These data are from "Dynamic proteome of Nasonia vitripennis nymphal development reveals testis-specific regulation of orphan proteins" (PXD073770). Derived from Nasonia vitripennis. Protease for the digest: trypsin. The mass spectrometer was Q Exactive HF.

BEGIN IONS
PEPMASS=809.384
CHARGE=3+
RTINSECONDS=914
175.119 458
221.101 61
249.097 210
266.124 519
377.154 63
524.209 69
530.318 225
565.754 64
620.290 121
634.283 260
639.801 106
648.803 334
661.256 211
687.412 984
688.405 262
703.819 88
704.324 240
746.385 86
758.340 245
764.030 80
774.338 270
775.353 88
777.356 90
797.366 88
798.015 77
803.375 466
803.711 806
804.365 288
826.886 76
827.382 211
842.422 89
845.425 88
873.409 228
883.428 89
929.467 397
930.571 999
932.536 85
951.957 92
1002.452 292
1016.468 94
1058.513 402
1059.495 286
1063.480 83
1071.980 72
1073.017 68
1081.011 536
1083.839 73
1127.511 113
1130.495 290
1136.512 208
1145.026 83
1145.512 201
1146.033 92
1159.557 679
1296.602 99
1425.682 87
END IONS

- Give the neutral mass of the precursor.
  With 1.00728 as the proton mass, (m/z − 1.00728) × 3 = 2425.130 Da.

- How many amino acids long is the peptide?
  The peptide has 20 residues.

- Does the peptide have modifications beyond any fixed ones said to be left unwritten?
  None to report.

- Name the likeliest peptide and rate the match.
  HQEEHIVEQHTESSSTYTKR (prob. 99%)

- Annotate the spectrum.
  175.119: y1
249.097: b2-17
266.124: b2
377.154: b3-18
524.209: b4
565.754: b9^2+
634.283: b10^2+
639.801: y11-18^2+
648.803: y11^2+
661.256: b5
703.819: y12-18^2+
704.324: y12-17^2+
774.338: b6
777.356: y13^2+
803.375: precursor-18^3+
803.711: precursor-17^3+
826.886: y14^2+
827.382: b14-18^2+
842.422: y7
873.409: b7
883.428: y15^2+
929.467: y8
951.957: y16^2+
1002.452: b8
1016.468: y17^2+
1058.513: y9
1071.980: y18-18^2+
1081.011: y18^2+
1130.495: b9
1136.512: y19-17^2+
1145.026: y19^2+
1159.557: y10
1296.602: y11

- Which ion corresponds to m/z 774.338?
  m/z 774.338, ion b6, the first 6 residues (HQEEHI), charge 1+.

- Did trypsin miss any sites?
  Total missed: 1 (after K19).

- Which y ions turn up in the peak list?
  y1, y7, y8, y9, y10, y11, y13, y14, y15, y16, y17, y18 and y19.